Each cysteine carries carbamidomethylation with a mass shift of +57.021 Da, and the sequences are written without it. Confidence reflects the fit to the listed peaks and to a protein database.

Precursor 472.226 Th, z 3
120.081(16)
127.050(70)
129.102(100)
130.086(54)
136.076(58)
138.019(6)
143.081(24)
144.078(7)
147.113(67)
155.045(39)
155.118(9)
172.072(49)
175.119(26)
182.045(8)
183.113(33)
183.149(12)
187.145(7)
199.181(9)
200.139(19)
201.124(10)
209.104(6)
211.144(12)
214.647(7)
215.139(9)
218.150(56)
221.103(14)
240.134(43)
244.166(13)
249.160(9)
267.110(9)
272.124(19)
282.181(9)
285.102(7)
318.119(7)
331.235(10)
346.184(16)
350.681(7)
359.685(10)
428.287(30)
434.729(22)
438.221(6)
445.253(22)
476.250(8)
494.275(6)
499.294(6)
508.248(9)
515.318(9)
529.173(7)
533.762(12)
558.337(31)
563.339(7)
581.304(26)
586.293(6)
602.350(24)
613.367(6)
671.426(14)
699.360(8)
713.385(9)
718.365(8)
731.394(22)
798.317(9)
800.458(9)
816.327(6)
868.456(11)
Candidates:
- GNLDM(+15.99)HESSPLAK, very strong, 99%
Mods: oxidation on M5
Chemical formula: C58H95N17O22S
Monoisotopic mass: 1413.6558 Da
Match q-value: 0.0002
Source protein: Surface antigen, putative (TDE_2735, Q73J41)
Residues: 170-182
Protein's organism: Treponema denticola
Ion assignments:
129.102  y1-H2O+
130.086  y1-NH3+
144.078  a2+
147.113  y1+
155.045  b2-NH3+
172.072  b2+
200.139  y2-H2O+
201.124  y2-NH3+
214.647  y4++
218.150  y2+
249.160  y5-H2O++
272.124  int(SSP)
282.181  int(PLA)
331.235  y3+
428.287  y4+
434.729  y8++
476.250  y9-CH4SO++
508.248  y9++
515.318  y5+
529.173  int(DM(+15.99)HE)
602.350  y6+
713.385  y7-H2O+
731.394  y7+
868.456  y8+

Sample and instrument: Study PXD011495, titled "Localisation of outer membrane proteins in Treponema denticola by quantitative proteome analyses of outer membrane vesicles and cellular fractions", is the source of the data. The origin of the sample is Treponema denticola ATCC 35405. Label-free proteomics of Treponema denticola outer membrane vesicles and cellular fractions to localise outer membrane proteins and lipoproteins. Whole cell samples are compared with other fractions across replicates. Experimental condition: strain: ATCC 35405. Protease for the digest: trypsin. Acquisition was done on Q Exactive.